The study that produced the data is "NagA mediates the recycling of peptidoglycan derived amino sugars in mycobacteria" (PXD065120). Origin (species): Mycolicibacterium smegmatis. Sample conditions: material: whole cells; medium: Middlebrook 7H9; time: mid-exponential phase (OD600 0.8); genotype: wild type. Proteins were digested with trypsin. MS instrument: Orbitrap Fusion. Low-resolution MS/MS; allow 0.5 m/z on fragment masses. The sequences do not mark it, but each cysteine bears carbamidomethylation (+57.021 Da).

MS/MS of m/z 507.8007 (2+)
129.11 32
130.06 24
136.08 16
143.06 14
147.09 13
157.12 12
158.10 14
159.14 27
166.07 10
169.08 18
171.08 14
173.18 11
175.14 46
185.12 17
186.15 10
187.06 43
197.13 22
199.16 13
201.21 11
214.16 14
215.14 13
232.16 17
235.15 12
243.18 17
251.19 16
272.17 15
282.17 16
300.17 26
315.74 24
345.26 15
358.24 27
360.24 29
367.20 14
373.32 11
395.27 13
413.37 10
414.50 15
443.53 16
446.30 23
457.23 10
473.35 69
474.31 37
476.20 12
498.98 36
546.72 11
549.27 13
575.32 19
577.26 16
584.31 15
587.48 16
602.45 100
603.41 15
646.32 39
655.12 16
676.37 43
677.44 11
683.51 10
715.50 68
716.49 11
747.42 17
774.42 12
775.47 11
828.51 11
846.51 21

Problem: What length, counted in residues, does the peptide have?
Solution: 9 residues.

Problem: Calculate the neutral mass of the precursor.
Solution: 1013.587 Da, from (m/z − 1.00728) × 2.

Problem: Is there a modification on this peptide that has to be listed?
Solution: None.

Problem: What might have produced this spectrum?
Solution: EGLLEIGRK 0.99

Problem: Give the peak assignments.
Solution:
mz,ion
129.11,y1-H2O
147.09,y1
159.14,a2
169.08,b2-H2O
187.06,b2
272.17,a3
282.17,b3-H2O
300.17,b3
358.24,y6(2+)
360.24,y3
395.27,b4-H2O
443.53,y8(2+)
473.35,y4
498.98,precursor-H2O(2+)
602.45,y5
603.41,y5 M+1
715.50,y6
716.49,y6 M+1
828.51,y7

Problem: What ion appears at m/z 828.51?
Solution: Assignment for m/z 828.51: y7, i.e. the last 7 residues (LLEIGRK), charge 1+.

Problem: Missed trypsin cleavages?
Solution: Yes, 1: after R8.

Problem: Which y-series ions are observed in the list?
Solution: y1, y3, y4, y5, y6, y7 and y8.

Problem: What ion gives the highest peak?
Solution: The signal at m/z 602.45 corresponds to y5, namely the last 5 residues (EIGRK), charge 1+.